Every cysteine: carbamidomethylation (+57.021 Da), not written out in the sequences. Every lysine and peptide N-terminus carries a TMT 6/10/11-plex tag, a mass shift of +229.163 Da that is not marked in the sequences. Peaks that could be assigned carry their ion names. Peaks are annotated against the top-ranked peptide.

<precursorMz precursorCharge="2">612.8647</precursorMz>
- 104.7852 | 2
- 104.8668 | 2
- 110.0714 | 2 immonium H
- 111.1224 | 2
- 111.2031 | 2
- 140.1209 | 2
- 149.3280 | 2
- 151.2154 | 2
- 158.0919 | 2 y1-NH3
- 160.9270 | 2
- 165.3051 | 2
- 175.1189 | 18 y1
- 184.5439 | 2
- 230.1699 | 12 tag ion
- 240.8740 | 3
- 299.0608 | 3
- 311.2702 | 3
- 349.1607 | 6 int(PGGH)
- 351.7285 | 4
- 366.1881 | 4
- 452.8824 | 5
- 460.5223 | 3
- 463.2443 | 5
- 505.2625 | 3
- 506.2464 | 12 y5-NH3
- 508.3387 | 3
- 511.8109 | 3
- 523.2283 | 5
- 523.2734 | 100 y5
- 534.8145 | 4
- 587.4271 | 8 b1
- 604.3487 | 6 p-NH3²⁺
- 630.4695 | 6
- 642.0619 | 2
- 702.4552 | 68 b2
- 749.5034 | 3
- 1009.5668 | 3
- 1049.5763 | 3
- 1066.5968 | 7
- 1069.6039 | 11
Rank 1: KDPGGHR
ID confidence: 60%
Precursor neutral mass: 1223.715 Da

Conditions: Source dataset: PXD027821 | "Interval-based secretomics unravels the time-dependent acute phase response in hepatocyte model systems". The sample is from Homo sapiens. Digestion: trypsin. Data acquired on Q Exactive.